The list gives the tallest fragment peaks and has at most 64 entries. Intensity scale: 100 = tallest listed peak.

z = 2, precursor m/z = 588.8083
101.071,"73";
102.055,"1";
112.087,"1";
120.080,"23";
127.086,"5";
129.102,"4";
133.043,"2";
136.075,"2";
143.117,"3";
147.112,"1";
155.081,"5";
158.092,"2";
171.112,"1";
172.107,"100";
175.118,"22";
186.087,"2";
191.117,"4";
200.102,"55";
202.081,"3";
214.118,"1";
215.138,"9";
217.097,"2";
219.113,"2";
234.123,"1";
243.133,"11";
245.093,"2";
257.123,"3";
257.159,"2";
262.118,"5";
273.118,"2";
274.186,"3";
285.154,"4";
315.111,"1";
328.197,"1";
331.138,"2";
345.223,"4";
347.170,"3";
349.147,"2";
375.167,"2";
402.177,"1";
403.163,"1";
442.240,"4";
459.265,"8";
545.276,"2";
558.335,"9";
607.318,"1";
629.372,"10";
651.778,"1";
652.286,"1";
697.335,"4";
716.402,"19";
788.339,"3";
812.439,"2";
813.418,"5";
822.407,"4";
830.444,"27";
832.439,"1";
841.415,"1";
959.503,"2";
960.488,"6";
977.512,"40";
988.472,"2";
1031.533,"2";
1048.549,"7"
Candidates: {"(cam)-AAFNSAVNAVR": 0.85}
Modified residues: carbamidomethylation on the N-terminus
Calculated mass: 1175.6047 Da
Share of listed intensity explained: 86%
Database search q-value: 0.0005
Order not shown by the fragments: none
Peak identities:
ion	m/z
a1	101.071
imm R-NH3	112.087
imm F	120.080
int(AV-CO)	143.117
y1-NH3	158.092
int(AV)	171.112
a2	172.107
y1	175.118
int(NA)	186.087
int(AF-CO)	191.117
b2	200.102
int(NS)	202.081
int(VN)	214.118
int(AF)	219.113
int(FN-CO)	234.123
y2-NH3	257.159
int(FN)	262.118
int(NSA)	273.118
y2	274.186
int(AVN)	285.154
y3-NH3	328.197
int(FNS-H2O)	331.138
y3	345.223
b3	347.170
int(FNS)	349.147
y4-NH3	442.240
y4	459.265
y5	558.335
y6	629.372
y7	716.402
y8-H2O	812.439
y8-NH3	813.418
y8	830.444
y9-H2O	959.503
y9-NH3	960.488
y9	977.512
y10	1048.549

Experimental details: The protein sample was treated with trypsin for digestion. How were the spectra acquired? On Q Exactive HF, using HCD.